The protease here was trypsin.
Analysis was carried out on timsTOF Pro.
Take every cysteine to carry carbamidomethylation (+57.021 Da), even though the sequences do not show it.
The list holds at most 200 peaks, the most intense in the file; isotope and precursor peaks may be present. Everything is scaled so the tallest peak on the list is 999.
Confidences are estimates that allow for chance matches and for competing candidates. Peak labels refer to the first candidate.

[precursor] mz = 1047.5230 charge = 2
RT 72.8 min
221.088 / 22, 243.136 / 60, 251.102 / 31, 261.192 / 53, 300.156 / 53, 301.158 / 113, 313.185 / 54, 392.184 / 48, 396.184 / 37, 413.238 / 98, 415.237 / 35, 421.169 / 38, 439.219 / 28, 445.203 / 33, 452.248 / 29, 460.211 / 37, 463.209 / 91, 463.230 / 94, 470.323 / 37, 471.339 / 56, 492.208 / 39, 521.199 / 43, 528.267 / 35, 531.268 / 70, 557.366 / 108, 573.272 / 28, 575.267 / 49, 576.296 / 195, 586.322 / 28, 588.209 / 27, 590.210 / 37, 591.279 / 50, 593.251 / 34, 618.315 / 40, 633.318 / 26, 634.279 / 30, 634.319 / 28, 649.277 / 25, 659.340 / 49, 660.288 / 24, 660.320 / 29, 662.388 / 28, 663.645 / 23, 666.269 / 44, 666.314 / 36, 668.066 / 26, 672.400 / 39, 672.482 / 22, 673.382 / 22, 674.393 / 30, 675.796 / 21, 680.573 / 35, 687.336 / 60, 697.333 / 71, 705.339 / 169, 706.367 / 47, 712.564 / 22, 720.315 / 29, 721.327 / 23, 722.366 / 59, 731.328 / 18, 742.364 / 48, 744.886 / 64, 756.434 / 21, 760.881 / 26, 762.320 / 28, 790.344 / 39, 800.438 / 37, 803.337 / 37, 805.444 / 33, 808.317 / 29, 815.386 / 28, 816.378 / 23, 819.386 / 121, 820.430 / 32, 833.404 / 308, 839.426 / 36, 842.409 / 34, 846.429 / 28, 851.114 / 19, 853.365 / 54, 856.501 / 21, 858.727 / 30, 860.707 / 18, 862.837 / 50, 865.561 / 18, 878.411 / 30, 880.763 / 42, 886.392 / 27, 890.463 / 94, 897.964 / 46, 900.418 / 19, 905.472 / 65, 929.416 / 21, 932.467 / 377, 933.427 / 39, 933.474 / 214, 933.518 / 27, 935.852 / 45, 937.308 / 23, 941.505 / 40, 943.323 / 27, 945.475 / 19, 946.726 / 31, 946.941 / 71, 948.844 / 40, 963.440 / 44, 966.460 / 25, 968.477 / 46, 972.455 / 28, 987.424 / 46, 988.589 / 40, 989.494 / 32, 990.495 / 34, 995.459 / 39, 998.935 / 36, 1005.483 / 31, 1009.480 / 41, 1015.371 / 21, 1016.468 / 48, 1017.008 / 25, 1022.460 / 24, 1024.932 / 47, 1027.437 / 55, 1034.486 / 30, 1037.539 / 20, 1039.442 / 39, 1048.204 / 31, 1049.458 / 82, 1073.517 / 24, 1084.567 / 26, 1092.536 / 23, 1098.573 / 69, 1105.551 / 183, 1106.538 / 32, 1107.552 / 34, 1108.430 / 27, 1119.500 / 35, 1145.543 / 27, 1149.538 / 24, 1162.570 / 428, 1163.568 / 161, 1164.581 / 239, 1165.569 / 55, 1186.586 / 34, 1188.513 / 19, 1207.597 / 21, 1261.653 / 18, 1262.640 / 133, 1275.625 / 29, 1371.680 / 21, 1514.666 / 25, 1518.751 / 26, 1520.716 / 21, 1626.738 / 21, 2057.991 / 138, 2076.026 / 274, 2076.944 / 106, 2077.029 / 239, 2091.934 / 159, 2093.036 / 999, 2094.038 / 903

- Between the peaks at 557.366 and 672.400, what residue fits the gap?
  The gap is 115.034, which matches aspartate (D), residue mass 115.027.

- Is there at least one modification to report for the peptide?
  Reportable modification: yes; oxidation on M13.

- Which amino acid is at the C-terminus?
  K, lysine.

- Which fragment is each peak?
  557.366 y5, 672.400 y6 +D, 890.463 y8 +AM[Oxidation], 1105.551 y10 +TN, 1162.570 y11 +G, 1261.653 y12 +V, 1518.751 y14 +EQ, 897.964 y16^2 +IY, 300.156 b3 +AID, 413.238 b4 +I, 576.296 b5 +Y, 705.339 b6 +E, 833.404 b7 +Q, 932.467 b8 +V, 989.494 b9 +G, 1275.625 b12 +TNA, 1098.573 y11-CH4SO, 1145.543 y11-NH3, 573.272 y11-NH3^2, 1371.680 y13-H2O, 946.941 y17-NH3^2, 687.336 b6-H2O, 815.386 b7-H2O, 816.378 b7-NH3, 972.455 b9-NH3, 1073.517 b10-NH3, 1186.586 b11-H2O, 2094.038 parent, 392.184 int DIY, 421.169 int YEQ, 933.474 b8 isotope, 990.495 b9 isotope, 1163.568 y11 isotope

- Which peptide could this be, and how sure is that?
  1) AIDIYEQVGTNAM[Oxidation]DSPLLK (prob. 0.99)

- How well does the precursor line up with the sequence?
  We calculate m/z 1047.5248, so the error is -1.7 ppm.

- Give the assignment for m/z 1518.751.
  m/z 1518.751 is y14: the last 14 residues (EQVGTNAMDSPLLK), charge 1+.

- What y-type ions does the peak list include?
  y5, y6, y8, y10, y11, y12, y14 and y16.